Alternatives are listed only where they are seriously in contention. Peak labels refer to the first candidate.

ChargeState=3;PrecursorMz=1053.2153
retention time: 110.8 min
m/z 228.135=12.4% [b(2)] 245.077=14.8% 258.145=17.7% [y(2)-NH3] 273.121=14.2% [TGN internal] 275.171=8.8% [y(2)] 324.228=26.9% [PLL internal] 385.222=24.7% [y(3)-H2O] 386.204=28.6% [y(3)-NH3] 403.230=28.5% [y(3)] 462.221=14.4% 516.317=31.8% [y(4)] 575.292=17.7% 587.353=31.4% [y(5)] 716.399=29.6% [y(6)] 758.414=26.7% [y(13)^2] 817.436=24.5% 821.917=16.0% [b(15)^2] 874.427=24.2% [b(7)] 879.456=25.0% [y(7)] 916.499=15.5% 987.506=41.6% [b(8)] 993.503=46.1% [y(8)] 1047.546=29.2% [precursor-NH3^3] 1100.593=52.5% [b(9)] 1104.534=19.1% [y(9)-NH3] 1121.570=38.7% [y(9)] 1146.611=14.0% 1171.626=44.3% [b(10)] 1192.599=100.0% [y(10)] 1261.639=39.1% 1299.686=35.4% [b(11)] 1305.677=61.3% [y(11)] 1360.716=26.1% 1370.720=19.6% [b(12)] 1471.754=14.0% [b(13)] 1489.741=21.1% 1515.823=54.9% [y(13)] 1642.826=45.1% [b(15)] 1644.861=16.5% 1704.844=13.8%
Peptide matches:
  LNYAFHQLLAQATGNPLLAQNYEALQQK (confidence 99%)
Elemental formula: C143H221N39O42
Explained intensity: 81%
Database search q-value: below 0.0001
Protein match: Transcriptional regulator, GntR family (Pden_4617, A1BAY6)
Organism: Paracoccus denitrificans

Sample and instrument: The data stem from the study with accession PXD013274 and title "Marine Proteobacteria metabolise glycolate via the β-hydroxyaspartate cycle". Sample origin: Paracoccus denitrificans PD1222. Experimental condition: strain: PD1222; material: cells; time: mid-exponential phase; extract: SDS lysate, tryptic peptides (SP3). Digestion protease: trypsin. Tandem mass spectra were obtained on Q Exactive.